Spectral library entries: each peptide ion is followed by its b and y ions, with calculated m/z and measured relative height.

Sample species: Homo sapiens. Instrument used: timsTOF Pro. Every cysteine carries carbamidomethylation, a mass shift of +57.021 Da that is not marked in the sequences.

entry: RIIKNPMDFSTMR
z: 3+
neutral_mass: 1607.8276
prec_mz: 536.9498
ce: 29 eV
productMz: [361.737, 378.671, 383.277, 407.207, 427.257, 484.771, 492.717, 494.239, 511.371, 558.305, 625.414, 641.308, 756.334, 887.375, 984.428]
ab: [4375, 3699, 4270, 6250, 4167, 6821, 6040, 4324, 3958, 3438, 3020, 4583, 10000, 1823, 2551]
label: ["b6(2+)", "y6(2+)", "b3", "y3", "b7(2+)", "b8(2+)", "y8(2+)", "y4", "b4", "b9(2+)", "b5", "y5", "y6", "y7", "y8"]

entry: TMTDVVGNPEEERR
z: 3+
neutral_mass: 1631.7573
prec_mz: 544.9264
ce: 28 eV
productMz: [331.220, 334.143, 408.204, 449.170, 460.263, 465.225, 493.736, 543.270, 589.305, 592.805, 647.307, 650.318, 700.842, 718.348, 729.830, 766.362, 815.401, 929.444, 986.465]
ab: [3765, 418, 3765, 760, 3574, 3384, 3574, 6196, 2625, 5933, 3042, 3955, 10000, 1216, 3003, 3955, 2510, 875, 2812]
label: ["y2", "b3", "y6(2+)", "b4", "y3", "y7(2+)", "y8(2+)", "y9(2+)", "y4", "y10(2+)", "b6", "y11(2+)", "y12(2+)", "y5", "b13(2+)", "y13(2+)", "y6", "y7", "y8"]

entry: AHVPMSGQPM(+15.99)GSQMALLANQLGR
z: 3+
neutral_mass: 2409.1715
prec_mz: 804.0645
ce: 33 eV
productMz: [308.172, 345.224, 386.227, 453.219, 473.283, 526.736, 536.265, 543.808, 555.247, 587.326, 598.763, 623.297, 658.363, 662.792, 679.864, 728.312, 763.831, 771.447, 801.908, 808.377, 820.373, 876.915, 884.531, 894.448, 905.430, 912.434, 955.568, 1052.011, 1052.465, 1086.609, 1214.667]
ab: [3281, 3069, 5874, 5767, 2328, 1164, 6191, 3757, 6030, 5557, 3333, 3069, 10000, 7251, 2698, 5078, 5186, 8994, 8149, 4656, 7300, 4761, 2805, 2593, 2646, 3757, 4761, 3545, 3809, 2117, 3440]
label: ["b3", "y3", "y7(2+)", "b9(2+)", "y4", "b10(2+)", "b5", "y10(2+)", "b11(2+)", "y5", "b12(2+)", "b6", "y6", "b13(2+)", "y13(2+)", "b14(2+)", "b15(2+)", "y7", "y15(2+)", "b8", "b16(2+)", "b17(2+)", "y8", "y17(2+)", "b9", "b18(2+)", "y9", "y20(2+)", "b10", "y10", "y11"]

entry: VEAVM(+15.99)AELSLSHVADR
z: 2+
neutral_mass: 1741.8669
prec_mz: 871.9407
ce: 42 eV
productMz: [300.155, 399.224, 617.296, 684.342, 746.339, 797.426, 859.423, 884.458, 946.455, 997.543, 1059.539]
ab: [6143, 10000, 4429, 4429, 5356, 5073, 6216, 4929, 6001, 2930, 1500]
label: ["b3", "b4", "b6", "y6", "b7", "y7", "b8", "y8", "b9", "y9", "b10"]

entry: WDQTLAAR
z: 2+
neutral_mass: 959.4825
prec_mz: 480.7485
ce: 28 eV
productMz: [302.114, 317.193, 430.277, 531.325, 659.383, 774.410, 786.378]
ab: [3684, 2302, 2148, 10000, 5933, 7876, 1534]
label: ["b2", "y3", "y4", "y5", "y6", "y7", "b7"]

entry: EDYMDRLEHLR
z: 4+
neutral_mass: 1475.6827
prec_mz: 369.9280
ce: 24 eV
productMz: [412.248, 425.262, 469.762, 535.282, 554.305, 595.251]
ab: [6089, 2705, 10000, 8408, 2947, 483]
label: ["y6(2+)", "y3", "y7(2+)", "y8(2+)", "y4", "b9(2+)"]

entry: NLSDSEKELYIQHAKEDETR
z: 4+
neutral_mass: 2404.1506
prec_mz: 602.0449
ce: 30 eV
productMz: [228.134, 276.167, 405.209, 424.709, 430.193, 493.239, 517.225, 520.236, 557.268, 613.810, 649.279, 695.341, 751.884, 777.374, 779.381, 816.405, 848.411, 880.452, 903.405, 943.468, 944.974, 985.470, 1065.503, 1113.528, 1292.637]
ab: [6089, 6450, 5654, 1666, 3044, 6665, 3914, 4709, 2029, 6157, 4131, 10000, 9565, 5869, 6738, 7173, 7827, 9492, 2102, 4565, 5000, 3479, 3914, 652, 2754]
label: ["b2", "y2", "y3", "y7(2+)", "b4", "y8(2+)", "b5", "y4", "y9(2+)", "y10(2+)", "y5", "y11(2+)", "y12(2+)", "y6", "b13(2+)", "y13(2+)", "y7", "y14(2+)", "b8", "b16(2+)", "y15(2+)", "y8", "b18(2+)", "y9", "b11"]

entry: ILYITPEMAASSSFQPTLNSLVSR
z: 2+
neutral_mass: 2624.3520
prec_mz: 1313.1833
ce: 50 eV
productMz: [227.175, 262.151, 361.219, 390.239, 503.323, 561.336, 604.370, 675.378, 788.462, 961.506, 986.563, 1103.581, 1190.613, 1348.722, 1522.786]
ab: [6587, 7983, 7441, 10000, 8062, 7827, 5039, 8140, 2712, 4419, 4187, 2791, 2947, 2015, 2170]
label: ["b2", "y2", "y3", "b3", "b4", "y5", "b5", "y6", "y7", "b8", "y9", "b10", "b11", "y12", "y14"]

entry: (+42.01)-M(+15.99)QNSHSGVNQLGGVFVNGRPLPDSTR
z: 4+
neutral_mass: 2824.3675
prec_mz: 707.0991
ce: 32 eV
productMz: [276.167, 363.199, 471.262, 507.209, 519.187, 556.794, 571.238, 575.278, 606.328, 656.246, 679.862, 688.362, 743.278, 757.907, 785.415, 786.418, 800.299, 842.960, 899.368, 906.989, 964.011, 1013.411, 1141.469, 1211.649]
ab: [9067, 3467, 5601, 3667, 3066, 5000, 9067, 5864, 5864, 5200, 7202, 2134, 4800, 6133, 3000, 10000, 6533, 5864, 6133, 6665, 3933, 2800, 1333, 2800]
label: ["y2", "y3", "y8(2+)", "b9(2+)", "b4", "y10(2+)", "b10(2+)", "y5", "y11(2+)", "b5", "y12(2+)", "y6", "b6", "y14(2+)", "y7", "y15(2+)", "b7", "y16(2+)", "b8", "y17(2+)", "y18(2+)", "b9", "b10", "y11"]

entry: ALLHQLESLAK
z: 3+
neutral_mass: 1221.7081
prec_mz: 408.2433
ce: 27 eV
productMz: [418.266, 435.271, 463.259, 519.801, 563.330, 576.343, 660.393, 788.451, 892.489, 925.510]
ab: [9092, 4546, 10000, 9194, 7881, 7173, 5757, 3635, 7173, 7881]
label: ["y4", "b4", "y8(2+)", "y9(2+)", "b5", "y10(2+)", "y6", "y7", "b8", "y8"]

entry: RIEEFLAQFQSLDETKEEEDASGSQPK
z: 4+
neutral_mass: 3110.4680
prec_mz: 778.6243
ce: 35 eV
productMz: [372.224, 516.278, 528.278, 603.310, 674.347, 675.346, 703.326, 788.430, 789.374, 789.402, 825.360, 859.467, 881.903, 925.419, 987.526, 989.448, 1062.982, 1134.594]
ab: [2373, 4351, 10000, 2769, 4858, 3108, 508, 6948, 2712, 2090, 4690, 2881, 5083, 3560, 1864, 3784, 3164, 3616]
label: ["y3", "y5", "b4", "y6", "y7", "b5", "y13(2+)", "b6", "y8", "b13(2+)", "y15(2+)", "b7", "y16(2+)", "y17(2+)", "b8", "y18(2+)", "y19(2+)", "b9"]